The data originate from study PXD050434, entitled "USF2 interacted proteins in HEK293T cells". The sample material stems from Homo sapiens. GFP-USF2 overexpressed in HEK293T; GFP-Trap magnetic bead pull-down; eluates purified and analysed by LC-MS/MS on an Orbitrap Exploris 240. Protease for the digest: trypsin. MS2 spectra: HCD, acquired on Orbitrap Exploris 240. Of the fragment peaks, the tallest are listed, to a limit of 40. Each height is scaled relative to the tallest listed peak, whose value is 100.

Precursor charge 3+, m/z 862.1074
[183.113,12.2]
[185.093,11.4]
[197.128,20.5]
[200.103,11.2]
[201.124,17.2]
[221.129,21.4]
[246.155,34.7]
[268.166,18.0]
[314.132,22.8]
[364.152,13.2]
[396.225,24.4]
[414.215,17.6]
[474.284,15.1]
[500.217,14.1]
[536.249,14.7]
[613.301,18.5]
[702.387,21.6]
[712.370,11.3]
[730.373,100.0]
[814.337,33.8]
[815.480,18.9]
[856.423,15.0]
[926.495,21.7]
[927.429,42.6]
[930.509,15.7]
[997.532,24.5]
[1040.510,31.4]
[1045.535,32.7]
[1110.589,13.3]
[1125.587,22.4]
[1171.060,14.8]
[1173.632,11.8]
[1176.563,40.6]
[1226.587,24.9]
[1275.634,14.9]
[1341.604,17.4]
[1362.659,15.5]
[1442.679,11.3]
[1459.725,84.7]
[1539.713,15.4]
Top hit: KQSSEGIPVAQPSVMDDIEVWLR
ID confidence: 0.99
Not ruled out: none found
Monoisotopic mass: 2583.3003 Da; Mass error: +0.0 ppm; Bond coverage: 13 of 22; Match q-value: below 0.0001; From protein: TOM1-like protein 2 (TOM1L2, Q6ZVM7); Location: 421-443; Protein's organism: Homo sapiens; Measured neutral mass: 2583.300 Da; Order not fixed by the main ion series: K1-I7, E19-V20, W21-R23
Ions assigned: b7 at 730.373; y12 at 1459.725; y9 at 1176.563; y8 at 1045.535; b10 at 997.532; internal PVAQ at 396.225; b11 at 1125.587; b9 at 926.495; y5 at 702.387; internal PV at 197.128; y6 at 815.480; internal GIP at 268.166; b8^2 at 414.215; y7 at 930.509; y11 at 1362.659; y3 at 474.284; precursor-17^3 at 856.423; y10 at 1275.634; internal PS at 185.093; y12-17 at 1442.679; b7-18 at 712.370; internal AQ at 200.103